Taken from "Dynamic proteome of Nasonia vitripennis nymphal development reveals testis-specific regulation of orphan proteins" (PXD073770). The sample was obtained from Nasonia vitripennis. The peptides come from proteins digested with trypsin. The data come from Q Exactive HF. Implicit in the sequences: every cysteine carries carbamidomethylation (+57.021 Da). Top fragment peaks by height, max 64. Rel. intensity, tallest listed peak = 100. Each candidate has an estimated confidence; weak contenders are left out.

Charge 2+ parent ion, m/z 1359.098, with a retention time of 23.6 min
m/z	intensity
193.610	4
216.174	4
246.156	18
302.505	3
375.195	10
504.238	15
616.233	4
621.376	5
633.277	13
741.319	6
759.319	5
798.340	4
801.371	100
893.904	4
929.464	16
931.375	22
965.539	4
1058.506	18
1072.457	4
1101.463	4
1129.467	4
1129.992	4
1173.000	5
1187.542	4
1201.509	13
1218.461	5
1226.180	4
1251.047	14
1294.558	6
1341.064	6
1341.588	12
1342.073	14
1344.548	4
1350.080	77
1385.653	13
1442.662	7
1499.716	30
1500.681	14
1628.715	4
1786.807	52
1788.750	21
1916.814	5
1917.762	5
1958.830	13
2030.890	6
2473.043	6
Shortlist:
1. ESVGSGGNAGDGTEGGPTEEKPAEEEAR [0.99]
Mods: none; Calculated monoisotopic mass: 2716.1696 Da; Intensity explained: 83%; Bonds covered: 20 of 27; Order not fixed by the main ion series: N8-A9, G10-D11, G12-T13, P17-T18, P22-A23, A27-R28
Annotation: 246.156 is y2 | 375.195 is y3 | 504.238 is y4 | 633.277 is y5 | 741.319 is b9-H2O | 759.319 is b9 | 798.340 is b10-H2O | 801.371 is y7 | 893.904 is y17++ | 929.464 is y8 | 931.375 is b11 | 1058.506 is y9 | 1072.457 is y21++ | 1129.467 is y23++ | 1173.000 is y24++ | 1187.542 is y10 | 1201.509 is y25++ | 1218.461 is b14 | 1251.047 is y26++ | 1294.558 is y27++ | 1350.080 is prec-H2O++ | 1385.653 is y12 | 1442.662 is y13 | 1499.716 is y14 | 1628.715 is y15 | 1786.807 is y17 | 1788.750 is b20 | 1916.814 is b21 | 1958.830 is y19